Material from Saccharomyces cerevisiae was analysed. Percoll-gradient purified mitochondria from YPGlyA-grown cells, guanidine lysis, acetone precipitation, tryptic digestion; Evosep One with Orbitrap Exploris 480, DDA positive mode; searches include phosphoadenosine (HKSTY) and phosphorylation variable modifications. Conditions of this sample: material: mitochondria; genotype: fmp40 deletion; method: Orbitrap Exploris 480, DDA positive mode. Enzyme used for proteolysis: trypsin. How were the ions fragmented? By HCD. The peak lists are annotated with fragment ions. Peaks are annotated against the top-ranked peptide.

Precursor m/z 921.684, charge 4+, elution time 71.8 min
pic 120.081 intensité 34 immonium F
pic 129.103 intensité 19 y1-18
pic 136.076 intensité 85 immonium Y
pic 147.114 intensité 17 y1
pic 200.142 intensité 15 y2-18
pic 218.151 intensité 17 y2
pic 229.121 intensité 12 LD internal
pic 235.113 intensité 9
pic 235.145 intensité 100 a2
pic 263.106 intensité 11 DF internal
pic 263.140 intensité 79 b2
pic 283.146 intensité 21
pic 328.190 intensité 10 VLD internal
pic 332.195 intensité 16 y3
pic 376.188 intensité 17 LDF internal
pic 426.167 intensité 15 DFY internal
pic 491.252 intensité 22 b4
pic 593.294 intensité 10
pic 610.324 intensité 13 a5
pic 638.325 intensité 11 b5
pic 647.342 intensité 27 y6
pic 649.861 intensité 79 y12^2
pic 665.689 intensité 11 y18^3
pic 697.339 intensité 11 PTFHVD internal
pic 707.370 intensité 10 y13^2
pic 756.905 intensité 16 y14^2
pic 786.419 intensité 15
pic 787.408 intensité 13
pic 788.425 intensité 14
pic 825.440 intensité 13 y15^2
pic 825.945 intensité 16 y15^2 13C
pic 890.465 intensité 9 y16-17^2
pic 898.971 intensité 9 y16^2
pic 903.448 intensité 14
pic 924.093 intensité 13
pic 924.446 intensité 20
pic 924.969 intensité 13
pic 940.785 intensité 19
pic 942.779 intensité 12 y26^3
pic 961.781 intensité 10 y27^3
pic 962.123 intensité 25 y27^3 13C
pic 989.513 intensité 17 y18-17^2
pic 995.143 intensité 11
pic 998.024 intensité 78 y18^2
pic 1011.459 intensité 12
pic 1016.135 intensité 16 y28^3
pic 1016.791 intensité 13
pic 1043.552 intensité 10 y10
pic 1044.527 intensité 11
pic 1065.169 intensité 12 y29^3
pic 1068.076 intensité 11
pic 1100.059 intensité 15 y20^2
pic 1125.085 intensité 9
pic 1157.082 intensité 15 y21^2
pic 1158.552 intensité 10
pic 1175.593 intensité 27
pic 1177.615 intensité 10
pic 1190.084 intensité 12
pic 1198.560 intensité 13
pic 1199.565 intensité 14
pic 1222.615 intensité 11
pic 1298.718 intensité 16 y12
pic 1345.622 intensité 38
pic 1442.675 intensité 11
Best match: YVLDFYGGPDDENGM(ox)PTFHVDVRPALDSLDNAK
Estimated confidence: very high
Mods: oxidation on M15
Elemental formula: C163H239N41O55S
Calculated monoisotopic mass: 3682.6886 Da
Backbone bonds with an ion: 18 of 32
Taxon: Saccharomyces cerevisiae
Measured neutral mass: 3682.707 Da
Residues the ladder does not order: Y1-V2, L3-D4, G8-E12, G14-M15, P16-T17, V22-R23, P24-D27, S28-D30